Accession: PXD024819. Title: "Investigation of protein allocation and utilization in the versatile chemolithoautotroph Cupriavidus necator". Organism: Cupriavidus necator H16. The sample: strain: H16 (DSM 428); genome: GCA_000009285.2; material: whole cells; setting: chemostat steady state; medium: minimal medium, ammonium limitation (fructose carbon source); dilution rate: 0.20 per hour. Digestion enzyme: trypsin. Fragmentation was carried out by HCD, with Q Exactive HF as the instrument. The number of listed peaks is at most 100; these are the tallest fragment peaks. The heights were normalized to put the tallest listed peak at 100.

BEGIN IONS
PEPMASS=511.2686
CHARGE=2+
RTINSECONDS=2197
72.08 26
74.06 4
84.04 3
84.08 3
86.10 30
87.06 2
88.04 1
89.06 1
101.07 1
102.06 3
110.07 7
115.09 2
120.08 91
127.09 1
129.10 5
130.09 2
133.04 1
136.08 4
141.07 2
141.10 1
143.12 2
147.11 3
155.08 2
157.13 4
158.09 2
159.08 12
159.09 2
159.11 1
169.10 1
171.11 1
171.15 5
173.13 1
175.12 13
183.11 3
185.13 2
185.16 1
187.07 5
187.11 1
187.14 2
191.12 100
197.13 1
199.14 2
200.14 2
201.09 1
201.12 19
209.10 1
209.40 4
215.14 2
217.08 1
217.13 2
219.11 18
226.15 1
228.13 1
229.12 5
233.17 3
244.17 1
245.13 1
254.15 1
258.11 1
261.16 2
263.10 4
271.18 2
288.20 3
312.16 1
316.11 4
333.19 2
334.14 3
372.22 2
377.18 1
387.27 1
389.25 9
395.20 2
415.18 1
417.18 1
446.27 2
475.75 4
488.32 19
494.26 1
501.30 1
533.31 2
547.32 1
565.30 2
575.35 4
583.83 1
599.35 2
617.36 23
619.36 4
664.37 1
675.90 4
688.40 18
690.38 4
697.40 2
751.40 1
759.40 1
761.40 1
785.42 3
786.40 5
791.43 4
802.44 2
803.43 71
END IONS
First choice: AFN[+0.9840]AEVTLR
ID confidence: high
Close rivals: none close
PTMs: deamidation on N3; Formula: C45H72N12O15; Calculated mass: 1020.5240 Da; Mass error: -1.3 ppm; Explained intensity: 79%; Cleavages seen: 8 of 8; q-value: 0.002; Species: Cupriavidus necator; Measured neutral mass: 1020.523 Da
Peak assignments:
191.12,a2
120.08,Imm-F
803.43,y7
86.10,Imm-L/I
72.08,Imm-V
617.36,y5
201.12,internal-VT
488.32,y4
219.11,b2
688.40,y6
175.12,y1
159.08,internal-N[+0.9840]A-CO
389.25,y3
786.40,y7-NH3
187.07,internal-N[+0.9840]A
229.12,internal-EV
316.11,internal-N[+0.9840]AE
475.75,y8++
263.10,internal-FN[+0.9840]
74.06,Imm-T
183.11,internal-VT-H2O
288.20,y2
785.42,y7-H2O
102.06,Imm-E
84.04,Imm-E-H2O
334.14,b3
372.22,y3-NH3
187.14,internal-TL-CO
215.14,internal-TL
271.18,y2-NH3
158.09,y1-NH3
599.35,y5-H2O
201.09,internal-AE
173.13,internal-VT-CO
415.18,internal-N[+0.9840]AEV
197.13,internal-TL-H2O